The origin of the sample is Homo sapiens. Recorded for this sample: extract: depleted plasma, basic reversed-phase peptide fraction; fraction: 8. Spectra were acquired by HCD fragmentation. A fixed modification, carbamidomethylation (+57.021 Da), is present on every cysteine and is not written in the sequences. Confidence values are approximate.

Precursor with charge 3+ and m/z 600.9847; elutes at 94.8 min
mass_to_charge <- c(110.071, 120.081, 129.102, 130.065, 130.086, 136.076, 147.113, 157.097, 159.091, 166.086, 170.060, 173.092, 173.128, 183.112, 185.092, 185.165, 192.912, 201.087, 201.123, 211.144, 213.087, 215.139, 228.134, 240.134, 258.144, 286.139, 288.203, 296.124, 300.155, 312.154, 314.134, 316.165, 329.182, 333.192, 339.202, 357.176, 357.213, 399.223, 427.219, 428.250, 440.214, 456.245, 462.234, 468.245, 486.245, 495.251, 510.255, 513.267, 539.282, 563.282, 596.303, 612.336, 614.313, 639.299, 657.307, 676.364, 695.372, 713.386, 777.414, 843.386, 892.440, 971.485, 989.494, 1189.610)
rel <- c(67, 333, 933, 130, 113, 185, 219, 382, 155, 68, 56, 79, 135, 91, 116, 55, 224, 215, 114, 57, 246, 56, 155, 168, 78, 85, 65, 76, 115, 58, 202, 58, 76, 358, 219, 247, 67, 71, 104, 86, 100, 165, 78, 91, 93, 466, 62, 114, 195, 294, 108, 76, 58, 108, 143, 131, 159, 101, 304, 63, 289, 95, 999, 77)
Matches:
#1 GVAEVGVTVPDTITEWK	secure, 99%
Modified residues: none
Calculated monoisotopic mass: 1799.9305 Da
Intensity explained: 79%
Cleavages seen: 15 of 16
Fragment annotation: y1 = 147.113, y2 = 333.192, y3 = 462.234, y4 = 563.282, y5 = 676.364, y6 = 777.414, y7 = 892.440, y8 = 989.494, y8^2 = 495.251, y10 = 1189.610, b2 = 157.097, b3 = 228.134, b4 = 357.176, b5 = 456.245, b6 = 513.267, b7 = 612.336, b8 = 713.386, y1-NH3 = 130.086, y2-NH3 = 316.165, y8-H2O = 971.485, y8-H2O^2 = 486.245, b8-H2O = 695.372, a2 = 129.102, a4 = 329.182, a5 = 428.250, internal AE-CO = 173.092, internal VT-CO = 173.128, internal VT-H2O = 183.112, internal PD-CO = 185.092, internal AE = 201.087, internal VT = 201.123, internal PD = 213.087, internal TI = 215.139, internal GVT-H2O = 240.134, internal GVT = 258.144, internal EVG = 286.139, internal PDT-H2O = 296.124, internal VAE = 300.155, internal VPD = 312.154, internal PDT = 314.134, internal VGVT = 357.213, internal VAEV = 399.223, internal PDTI = 427.219, internal PDTITE = 657.307, imm(W) = 159.091